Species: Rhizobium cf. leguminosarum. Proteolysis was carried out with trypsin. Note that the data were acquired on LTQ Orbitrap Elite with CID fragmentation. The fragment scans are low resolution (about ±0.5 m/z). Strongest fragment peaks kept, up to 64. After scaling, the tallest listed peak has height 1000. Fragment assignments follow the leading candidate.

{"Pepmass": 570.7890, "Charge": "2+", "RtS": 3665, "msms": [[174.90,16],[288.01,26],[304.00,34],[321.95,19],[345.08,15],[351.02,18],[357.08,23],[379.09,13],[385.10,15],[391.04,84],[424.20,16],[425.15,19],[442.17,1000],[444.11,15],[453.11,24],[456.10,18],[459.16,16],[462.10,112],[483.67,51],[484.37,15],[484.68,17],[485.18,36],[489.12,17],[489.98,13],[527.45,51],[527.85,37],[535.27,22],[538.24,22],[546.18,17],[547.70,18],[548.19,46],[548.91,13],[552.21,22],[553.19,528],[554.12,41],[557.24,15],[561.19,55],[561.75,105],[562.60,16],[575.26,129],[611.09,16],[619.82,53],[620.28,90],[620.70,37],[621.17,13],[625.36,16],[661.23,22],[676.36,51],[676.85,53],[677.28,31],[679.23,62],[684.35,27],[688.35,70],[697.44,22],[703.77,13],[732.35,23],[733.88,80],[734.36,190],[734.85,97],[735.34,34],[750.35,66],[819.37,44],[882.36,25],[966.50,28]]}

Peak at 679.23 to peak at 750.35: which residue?
The interval measures 71.12 and matches alanine (A), residue mass 71.04.

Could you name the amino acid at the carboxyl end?
Arginine, symbol R.

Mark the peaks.
391.04 is y3 +SER | 462.10 is y4 +A | 575.26 is y5 +L | 688.35 is y6 +L | 483.67 is y8²⁺ +FM | 453.11 is b4 | 679.23 is b6 +LL | 750.35 is b7 +A | 548.19 is b5-H2O | 661.23 is b6-H2O | 732.35 is b7-H2O | 538.24 is a5 | 561.75 is precursor-H2O²⁺

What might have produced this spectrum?
SSFMLLASER, probability 0.99

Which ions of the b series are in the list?
b4, b6 and b7.